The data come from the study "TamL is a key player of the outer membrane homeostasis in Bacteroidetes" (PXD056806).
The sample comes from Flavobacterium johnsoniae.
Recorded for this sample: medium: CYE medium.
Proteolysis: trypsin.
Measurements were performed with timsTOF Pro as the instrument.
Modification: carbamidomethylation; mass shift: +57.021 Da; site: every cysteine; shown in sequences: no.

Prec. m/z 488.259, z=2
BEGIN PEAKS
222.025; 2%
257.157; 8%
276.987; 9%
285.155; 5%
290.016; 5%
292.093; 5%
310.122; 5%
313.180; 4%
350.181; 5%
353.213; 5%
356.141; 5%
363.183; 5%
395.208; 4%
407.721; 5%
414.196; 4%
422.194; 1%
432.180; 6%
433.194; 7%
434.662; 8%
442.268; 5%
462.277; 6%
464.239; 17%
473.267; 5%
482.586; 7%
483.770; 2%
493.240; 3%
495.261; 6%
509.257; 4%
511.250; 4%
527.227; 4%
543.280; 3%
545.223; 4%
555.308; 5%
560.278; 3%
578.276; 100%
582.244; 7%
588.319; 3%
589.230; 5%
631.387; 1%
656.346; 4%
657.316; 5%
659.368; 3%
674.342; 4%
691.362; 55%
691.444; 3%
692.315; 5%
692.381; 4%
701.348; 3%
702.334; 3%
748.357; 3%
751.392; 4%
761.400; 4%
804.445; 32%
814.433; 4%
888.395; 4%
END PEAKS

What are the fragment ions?
257.16 -> a3, 285.16 -> b3, 363.18 -> y3, 442.27 -> internal IINT, 464.24 -> y4, 495.26 -> b5-NH3, 578.28 -> y5, 674.34 -> y6-NH3, 691.36 -> y6, 804.45 -> y7

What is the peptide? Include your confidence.
GNIINTTDK 99%

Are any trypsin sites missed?
No.